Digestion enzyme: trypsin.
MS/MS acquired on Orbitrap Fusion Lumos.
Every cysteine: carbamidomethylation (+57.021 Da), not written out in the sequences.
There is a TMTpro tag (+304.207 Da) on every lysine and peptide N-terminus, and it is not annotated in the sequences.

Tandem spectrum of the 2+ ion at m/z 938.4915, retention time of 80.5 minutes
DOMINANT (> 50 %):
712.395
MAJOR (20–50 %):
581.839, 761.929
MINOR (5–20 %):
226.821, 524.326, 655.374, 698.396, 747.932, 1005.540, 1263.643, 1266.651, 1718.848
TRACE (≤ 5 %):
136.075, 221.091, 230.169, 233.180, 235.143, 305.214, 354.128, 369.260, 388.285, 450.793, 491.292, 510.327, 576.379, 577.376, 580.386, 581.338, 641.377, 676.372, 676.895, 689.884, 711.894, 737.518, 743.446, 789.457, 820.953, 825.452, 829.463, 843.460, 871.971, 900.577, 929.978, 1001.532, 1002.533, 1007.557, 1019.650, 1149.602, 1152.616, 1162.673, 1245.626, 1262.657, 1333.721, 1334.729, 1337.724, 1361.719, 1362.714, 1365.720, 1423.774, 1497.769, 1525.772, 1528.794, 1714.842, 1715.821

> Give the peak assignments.
354.128,y3 +YGD
737.518,b1 +K
900.577,b2 +Y
1162.673,b4 +FD
655.374,b5^2 +F
1423.774,b6 +N
712.395,b6^2
761.929,b7^2 +V
843.460,b8^2 +Y
871.971,b9^2 +G
1019.650,a3
929.978,p-17^2
221.091,YG internal
136.075,Y immonium
305.214,cleaved tag

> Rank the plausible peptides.
1) KYFDFNVYGD	almost certain

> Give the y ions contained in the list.
y3.

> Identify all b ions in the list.
b1, b2, b4, b5, b6, b7, b8 and b9.

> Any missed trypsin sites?
1 in total, after K1.

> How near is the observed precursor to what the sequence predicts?
Using the theoretical m/z of 938.4923, one obtains an error of -0.8 ppm.